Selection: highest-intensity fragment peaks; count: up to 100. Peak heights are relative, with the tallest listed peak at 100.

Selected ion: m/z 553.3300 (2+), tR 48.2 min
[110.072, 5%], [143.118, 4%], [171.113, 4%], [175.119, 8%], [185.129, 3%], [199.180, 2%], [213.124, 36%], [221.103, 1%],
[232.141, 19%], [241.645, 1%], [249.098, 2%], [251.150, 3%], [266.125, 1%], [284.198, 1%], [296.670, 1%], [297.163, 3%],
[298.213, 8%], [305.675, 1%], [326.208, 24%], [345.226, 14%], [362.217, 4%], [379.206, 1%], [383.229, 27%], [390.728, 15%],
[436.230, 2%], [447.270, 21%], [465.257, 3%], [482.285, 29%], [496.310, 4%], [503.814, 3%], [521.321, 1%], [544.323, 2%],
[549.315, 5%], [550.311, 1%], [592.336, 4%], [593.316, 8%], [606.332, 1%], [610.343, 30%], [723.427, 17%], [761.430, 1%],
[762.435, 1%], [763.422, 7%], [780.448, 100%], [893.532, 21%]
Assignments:
110.072	imm H
143.118	internal LG-CO
171.113	internal LG
175.119	y1
185.129	a2
213.124	b2
232.141	y2
251.150	internal HL
266.125	internal QH
284.198	internal LLG
297.163	y5-NH3++
298.213	a3
305.675	y5++
326.208	b3
345.226	y3
362.217	y6++
383.229	b4
390.728	y7++
436.230	internal GLQH
447.270	y8++
465.257	y4-NH3
482.285	y4
496.310	b5
503.814	y9++
544.323	parent-H2O++
593.316	y5-NH3
610.343	y5
723.427	y6
761.430	b7
763.422	y7-NH3
780.448	y7
893.532	y8
Possible peptides: {"[Acetyl]-GLLGLQHLGR": "very strong, 99%"}
Error: +4.6 ppm
Backbone bonds with an ion: 9 of 9
Source protein: 8-oxo-dGDP phosphatase NUDT18 (NUDT18, Q6ZVK8)
Precursor neutral mass: 1104.645 Da

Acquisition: Origin (species): Homo sapiens. Protein cleavage by trypsin. Note that fragmentation was by HCD.